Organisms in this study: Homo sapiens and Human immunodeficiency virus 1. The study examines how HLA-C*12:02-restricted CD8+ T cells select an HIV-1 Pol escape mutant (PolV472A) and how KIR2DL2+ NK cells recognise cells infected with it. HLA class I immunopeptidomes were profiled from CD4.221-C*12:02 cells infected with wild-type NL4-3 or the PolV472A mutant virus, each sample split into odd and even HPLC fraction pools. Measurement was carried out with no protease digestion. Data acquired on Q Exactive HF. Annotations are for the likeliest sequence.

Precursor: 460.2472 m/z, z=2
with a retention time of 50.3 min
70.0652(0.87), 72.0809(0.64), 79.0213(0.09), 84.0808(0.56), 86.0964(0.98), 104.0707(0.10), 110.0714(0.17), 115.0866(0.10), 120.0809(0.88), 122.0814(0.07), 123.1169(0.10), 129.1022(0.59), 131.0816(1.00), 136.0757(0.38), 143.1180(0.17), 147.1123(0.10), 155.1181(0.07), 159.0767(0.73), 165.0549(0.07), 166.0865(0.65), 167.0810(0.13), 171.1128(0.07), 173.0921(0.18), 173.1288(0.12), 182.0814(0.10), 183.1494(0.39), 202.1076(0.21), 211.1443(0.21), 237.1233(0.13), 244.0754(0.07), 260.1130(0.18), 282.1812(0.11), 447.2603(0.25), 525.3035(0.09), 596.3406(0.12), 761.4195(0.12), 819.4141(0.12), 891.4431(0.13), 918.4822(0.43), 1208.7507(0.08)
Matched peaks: 166.0865 = y1+, 237.1233 = y2+, 447.2603 = y4+, 761.4195 = y7+, 159.0767 = b2+, 131.0816 = a2+, 183.1494 = PL-CO internal, 211.1443 = PL internal, 282.1812 = PLA internal, 70.0652 = imm P, 84.0808 = imm K-NH3, 86.0964 = imm L/I, 120.0809 = imm F
Proposed peptide: SAADKPLAF
Conf.: 99%
Formula: C42H66N10O13 | Precursor error: -1.3 ppm | Cleavages seen: 4 of 8 | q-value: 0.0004 | Protein's organism: Homo sapiens | Order not fixed by the main ion series: S1-A2, A3-K5, P6-L7